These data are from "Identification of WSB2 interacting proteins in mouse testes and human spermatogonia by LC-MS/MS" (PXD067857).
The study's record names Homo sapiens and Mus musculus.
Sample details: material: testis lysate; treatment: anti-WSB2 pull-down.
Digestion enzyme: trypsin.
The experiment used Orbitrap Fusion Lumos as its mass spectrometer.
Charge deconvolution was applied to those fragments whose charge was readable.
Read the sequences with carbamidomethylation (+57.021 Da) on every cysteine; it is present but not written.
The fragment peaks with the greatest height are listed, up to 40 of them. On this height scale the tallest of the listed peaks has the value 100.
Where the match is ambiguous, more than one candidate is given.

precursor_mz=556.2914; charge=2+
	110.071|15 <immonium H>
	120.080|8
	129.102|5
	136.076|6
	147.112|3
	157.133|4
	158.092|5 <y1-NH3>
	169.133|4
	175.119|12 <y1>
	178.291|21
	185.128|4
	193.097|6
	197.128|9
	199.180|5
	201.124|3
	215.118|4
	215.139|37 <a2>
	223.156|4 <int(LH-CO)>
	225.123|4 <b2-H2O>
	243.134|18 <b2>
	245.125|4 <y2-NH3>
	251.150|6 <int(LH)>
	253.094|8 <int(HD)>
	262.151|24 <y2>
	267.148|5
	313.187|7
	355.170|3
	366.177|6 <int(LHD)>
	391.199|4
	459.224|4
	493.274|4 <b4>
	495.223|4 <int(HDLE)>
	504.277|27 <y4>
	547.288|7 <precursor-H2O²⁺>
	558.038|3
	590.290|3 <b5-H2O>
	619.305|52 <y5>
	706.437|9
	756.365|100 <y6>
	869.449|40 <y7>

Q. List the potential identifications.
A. EILHDLESR [0.99]

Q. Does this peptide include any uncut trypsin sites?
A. It has none.

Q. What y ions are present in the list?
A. y1, y2, y4, y5, y6 and y7.